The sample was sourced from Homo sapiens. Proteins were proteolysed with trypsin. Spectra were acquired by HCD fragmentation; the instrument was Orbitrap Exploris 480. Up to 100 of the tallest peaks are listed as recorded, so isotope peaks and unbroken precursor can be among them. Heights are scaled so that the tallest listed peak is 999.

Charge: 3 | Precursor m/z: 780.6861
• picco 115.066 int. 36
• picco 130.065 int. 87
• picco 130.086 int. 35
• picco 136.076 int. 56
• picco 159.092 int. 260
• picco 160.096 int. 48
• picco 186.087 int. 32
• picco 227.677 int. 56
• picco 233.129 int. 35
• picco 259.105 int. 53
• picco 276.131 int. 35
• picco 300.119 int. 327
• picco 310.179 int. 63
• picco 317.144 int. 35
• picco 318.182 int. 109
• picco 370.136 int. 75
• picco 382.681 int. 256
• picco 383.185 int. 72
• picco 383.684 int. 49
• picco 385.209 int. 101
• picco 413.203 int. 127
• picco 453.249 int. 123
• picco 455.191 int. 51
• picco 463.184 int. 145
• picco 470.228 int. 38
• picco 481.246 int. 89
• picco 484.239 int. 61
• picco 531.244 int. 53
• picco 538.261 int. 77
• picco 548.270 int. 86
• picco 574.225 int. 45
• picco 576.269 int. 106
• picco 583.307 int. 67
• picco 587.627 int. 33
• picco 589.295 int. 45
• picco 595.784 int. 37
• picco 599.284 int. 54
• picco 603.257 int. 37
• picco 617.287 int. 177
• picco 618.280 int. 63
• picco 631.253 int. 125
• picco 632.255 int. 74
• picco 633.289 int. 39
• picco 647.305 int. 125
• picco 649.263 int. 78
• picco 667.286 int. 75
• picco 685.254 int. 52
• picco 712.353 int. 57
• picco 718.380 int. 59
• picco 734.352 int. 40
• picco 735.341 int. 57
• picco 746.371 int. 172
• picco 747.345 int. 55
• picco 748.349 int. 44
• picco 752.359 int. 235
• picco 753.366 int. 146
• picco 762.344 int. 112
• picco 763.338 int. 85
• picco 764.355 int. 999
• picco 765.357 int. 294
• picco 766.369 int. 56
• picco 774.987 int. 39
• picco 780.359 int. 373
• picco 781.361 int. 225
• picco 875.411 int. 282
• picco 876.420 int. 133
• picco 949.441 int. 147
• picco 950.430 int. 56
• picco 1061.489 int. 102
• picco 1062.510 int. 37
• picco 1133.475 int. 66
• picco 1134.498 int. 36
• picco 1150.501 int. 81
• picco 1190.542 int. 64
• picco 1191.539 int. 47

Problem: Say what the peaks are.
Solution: 764.355 is y6, 300.119 is internal PSD, 765.357 is y6 isotope, 875.411 is b8, 159.092 is imm. W, 382.681 is y6++, 746.371 is b7, 949.441 is y8, 463.184 is b4, 876.420 is b8 isotope, 413.203 is internal PSDI, 647.305 is b6, 576.269 is b5, 1061.489 is b9, 548.270 is a5, 1150.501 is y10, 538.261 is y4, 383.185 is y6++ isotope, 583.307 is internal PSDIAV, 1133.475 is y10-NH3, 1190.542 is b10, 310.179 is y2, 484.239 is internal PSDIA, 718.380 is a7, 136.076 is imm. Y, 747.345 is y6-NH3, 259.105 is internal SNG, 455.191 is internal PENN, 383.684 is y6++ 2nd isotope, 160.096 is imm. W isotope, 1191.539 is b10 isotope, 748.349 is y6-NH3 isotope, 233.129 is a2, 130.086 is y1-NH3, 186.087 is internal GQ

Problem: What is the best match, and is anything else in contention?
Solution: YPSDIAVEWESNGQPENNYK (confidence 99%)